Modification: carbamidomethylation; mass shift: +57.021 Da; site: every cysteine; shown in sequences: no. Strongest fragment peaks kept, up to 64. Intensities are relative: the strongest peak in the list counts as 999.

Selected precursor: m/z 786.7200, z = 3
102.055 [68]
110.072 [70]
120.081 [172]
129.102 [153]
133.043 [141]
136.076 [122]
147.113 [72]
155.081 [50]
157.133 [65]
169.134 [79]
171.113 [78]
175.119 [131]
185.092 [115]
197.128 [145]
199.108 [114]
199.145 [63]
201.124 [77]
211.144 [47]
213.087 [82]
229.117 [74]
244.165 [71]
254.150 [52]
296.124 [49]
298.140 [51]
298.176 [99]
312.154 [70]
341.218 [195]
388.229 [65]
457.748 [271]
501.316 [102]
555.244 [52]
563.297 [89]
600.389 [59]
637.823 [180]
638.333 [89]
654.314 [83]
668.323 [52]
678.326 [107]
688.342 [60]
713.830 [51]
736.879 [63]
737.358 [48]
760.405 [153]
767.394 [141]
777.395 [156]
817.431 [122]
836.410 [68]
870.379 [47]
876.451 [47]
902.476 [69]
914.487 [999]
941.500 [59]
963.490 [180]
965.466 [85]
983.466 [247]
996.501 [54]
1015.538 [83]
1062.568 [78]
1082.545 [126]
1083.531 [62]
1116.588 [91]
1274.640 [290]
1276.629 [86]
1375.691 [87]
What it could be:
1. IPEAQEVSEVCTTPGCVIAAAR, probability 99%
PTMs: only the fixed ones | Calculated mass: 2357.1355 Da | Error: +1.1 ppm | Intensity explained: 54% | Protein match: Membrane metallo-endopeptidase-like 1 (MMEL1, Q495T6) | Residues: 79-100 | Precursor neutral mass: 2357.138 Da
Peak annotations:
| m/z | ion |
|---|---|
| 102.055 | imm E |
| 133.043 | imm C(cam) |
| 155.081 | internal-PG |
| 171.113 | internal-TP-CO |
| 175.119 | y1 |
| 199.108 | internal-TP |
| 201.124 | internal-EV-CO |
| 211.144 | b2 |
| 229.117 | internal-EV |
| 298.140 | internal-PEA |
| 388.229 | y4 |
| 457.748 | y9 2+ |
| 501.316 | y5 |
| 555.244 | internal-PEAQE |
| 600.389 | y6 |
| 654.314 | internal-PEAQEV |
| 668.323 | b6 |
| 688.342 | y13 2+ |
| 760.405 | y7 |
| 767.394 | b7 |
| 817.431 | y8 |
| 836.410 | b8-H2O |
| 914.487 | y9 |
| 965.466 | b9-H2O |
| 983.466 | b9 |
| 1015.538 | y10 |
| 1082.545 | b10 |
| 1116.588 | y11 |
| 1276.629 | y12 |
| 1375.691 | y13 |

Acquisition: The sample is from Homo sapiens. Sample details: material: ejaculated spermatozoa. The data were collected using HCD fragmentation.